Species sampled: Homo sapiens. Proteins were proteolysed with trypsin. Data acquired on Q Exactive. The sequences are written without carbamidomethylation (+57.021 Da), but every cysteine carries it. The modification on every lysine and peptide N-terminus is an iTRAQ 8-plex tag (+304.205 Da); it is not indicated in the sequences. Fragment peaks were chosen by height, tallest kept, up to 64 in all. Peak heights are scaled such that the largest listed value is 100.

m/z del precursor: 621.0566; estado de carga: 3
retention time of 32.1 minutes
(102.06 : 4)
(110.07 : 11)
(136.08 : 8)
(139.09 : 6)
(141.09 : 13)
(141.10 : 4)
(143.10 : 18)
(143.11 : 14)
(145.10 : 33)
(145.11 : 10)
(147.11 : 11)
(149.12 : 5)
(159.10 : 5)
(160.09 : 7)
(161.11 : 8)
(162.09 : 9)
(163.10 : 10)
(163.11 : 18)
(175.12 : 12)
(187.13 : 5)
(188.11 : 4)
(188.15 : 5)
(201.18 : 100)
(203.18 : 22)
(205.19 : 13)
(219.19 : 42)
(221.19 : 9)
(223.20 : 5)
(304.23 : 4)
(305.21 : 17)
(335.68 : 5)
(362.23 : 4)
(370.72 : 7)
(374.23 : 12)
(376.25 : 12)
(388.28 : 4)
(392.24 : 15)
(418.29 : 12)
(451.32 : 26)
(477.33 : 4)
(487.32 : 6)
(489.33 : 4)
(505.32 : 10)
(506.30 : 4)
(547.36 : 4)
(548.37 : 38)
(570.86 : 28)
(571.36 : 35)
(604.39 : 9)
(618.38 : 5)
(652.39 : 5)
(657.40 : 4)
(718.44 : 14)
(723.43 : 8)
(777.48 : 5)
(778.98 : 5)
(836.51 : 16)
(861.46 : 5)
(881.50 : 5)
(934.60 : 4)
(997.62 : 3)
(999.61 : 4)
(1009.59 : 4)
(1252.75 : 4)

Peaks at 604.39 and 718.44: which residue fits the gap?
Taking the difference yields 114.05, in agreement with asparagine (N), residue mass 114.04.

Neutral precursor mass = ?
Take the m/z, subtract 1.00728, multiply what remains by 3, and you get 1860.148 Da.

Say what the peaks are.
y1 451.32 | y2 548.37 | b1 392.24 | b3 604.39 | b4 718.44 | b5 881.50 | b6²⁺ 657.40 | b2-H2O 487.32 | a2 477.33 | imm Y 136.08 | cleaved tag 305.21

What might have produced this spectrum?
SIVNYKPK
Confidence: 0.99
Next best: none in contention

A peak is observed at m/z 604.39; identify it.
m/z 604.39: b3, the first 3 residues (SIV), charge 1+.